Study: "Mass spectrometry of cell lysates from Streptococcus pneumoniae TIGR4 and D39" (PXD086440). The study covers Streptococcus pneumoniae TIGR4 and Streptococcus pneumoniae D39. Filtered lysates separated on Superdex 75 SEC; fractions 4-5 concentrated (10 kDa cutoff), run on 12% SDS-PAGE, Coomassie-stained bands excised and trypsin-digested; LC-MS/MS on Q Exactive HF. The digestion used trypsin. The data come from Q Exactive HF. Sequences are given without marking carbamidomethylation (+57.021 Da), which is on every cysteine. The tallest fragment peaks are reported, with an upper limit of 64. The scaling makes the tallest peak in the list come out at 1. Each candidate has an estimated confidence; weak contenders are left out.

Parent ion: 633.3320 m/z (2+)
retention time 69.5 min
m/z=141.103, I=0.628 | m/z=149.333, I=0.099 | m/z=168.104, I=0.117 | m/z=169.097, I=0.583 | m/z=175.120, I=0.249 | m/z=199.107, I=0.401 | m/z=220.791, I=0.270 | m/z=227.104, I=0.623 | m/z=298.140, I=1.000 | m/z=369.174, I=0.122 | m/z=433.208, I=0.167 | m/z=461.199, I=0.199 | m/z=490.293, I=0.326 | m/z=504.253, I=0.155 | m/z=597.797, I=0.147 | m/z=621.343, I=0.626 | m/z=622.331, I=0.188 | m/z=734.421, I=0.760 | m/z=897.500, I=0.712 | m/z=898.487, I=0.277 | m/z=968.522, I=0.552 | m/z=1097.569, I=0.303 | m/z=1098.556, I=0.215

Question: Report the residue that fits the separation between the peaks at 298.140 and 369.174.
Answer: For a gap of 71.034, the match is alanine (A), with residue mass 71.037.

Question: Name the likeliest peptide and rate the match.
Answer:
- APEAYLMTLTR - near certain

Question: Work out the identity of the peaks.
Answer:
- y1, 175.120
- y4, 490.293
- y5, 621.343
- y6, 734.421
- y7, 897.500
- y8, 968.522
- y9, 1097.569
- b2, 169.097
- b3, 298.140
- b4, 369.174
- a2, 141.103
- int PE-CO, 199.107
- int PE, 227.104
- int PEAY, 461.199

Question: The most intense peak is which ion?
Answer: m/z 298.140, ion b3, the first 3 residues (APE), charge 1+.

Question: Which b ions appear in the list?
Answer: b2, b3 and b4.

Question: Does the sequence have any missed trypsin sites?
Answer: None.